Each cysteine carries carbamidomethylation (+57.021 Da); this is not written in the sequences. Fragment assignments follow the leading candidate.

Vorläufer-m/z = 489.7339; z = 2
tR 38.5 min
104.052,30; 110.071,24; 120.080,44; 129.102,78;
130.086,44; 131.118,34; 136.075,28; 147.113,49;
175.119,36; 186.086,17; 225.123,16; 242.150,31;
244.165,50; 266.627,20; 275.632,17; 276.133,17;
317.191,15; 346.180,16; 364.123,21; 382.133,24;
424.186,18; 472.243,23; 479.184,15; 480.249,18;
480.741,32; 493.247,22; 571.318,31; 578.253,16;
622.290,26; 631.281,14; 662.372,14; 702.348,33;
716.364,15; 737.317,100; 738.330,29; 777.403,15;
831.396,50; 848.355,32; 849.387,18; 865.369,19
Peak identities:
F immonium: 120.080
y1: 175.119
b2-NH3: 225.123
b2: 242.150
y3: 346.180
y7-H2O 2+: 424.186
y4: 493.247
y5: 622.290
y6: 737.317
y7-NH3: 848.355
y7: 865.369
Rank 1: LQDEFGNR (99%)
Mods: none; Molecular formula: C41H63N13O15; Precursor mass error: -3.5 ppm; Intensity explained: 31%; Observed mass: 977.453 Da; Order not shown by the fragments: G6-N7
Looks chimeric with: EHDPVGQMVNNPK, 3+, precursor 488.90. Ions: y1 147.113, y2 244.165, b3 382.133, b4 479.184, y5 571.318, b5 578.253

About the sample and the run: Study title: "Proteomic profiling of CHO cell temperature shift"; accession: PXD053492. Sample from Cricetulus griseus. The digesting enzyme was trypsin. Recorded with HCD fragmentation (instrument: Orbitrap Eclipse).